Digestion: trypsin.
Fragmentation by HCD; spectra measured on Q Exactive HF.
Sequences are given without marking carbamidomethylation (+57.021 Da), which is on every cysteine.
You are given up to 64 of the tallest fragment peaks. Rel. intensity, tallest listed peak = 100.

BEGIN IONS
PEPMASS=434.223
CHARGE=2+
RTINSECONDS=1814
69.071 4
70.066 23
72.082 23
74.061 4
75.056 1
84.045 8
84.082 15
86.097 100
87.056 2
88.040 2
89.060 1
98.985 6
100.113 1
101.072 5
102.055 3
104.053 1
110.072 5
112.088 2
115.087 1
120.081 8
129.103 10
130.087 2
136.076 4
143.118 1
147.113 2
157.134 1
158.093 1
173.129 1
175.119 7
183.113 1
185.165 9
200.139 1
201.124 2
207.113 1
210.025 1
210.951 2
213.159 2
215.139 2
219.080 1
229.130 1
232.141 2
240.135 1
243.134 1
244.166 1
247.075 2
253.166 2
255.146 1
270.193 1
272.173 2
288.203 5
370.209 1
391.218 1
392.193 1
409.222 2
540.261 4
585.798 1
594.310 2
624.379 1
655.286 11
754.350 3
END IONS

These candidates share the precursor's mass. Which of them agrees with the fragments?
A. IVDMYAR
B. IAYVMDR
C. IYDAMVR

The answer is A, IVDMYAR. For the b and y ions, the match counts are 6 for A, 2 for B and 2 for C.

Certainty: 0.95
Fragment annotation:
ion	m/z
imm(V)	72.082
imm(L/I)	86.097
imm(D)	88.040
imm(M)	104.053
imm(R-NH3)	112.088
imm(Y)	136.076
y_1-NH3	158.093
y_1	175.119
a_2	185.165
b_2	213.159
int(DM-CO)	219.080
y_2-NH3	229.130
int(DM)	247.075
y_3-NH3	392.193
y_3	409.222
y_4	540.261
y_5	655.286
y_6	754.350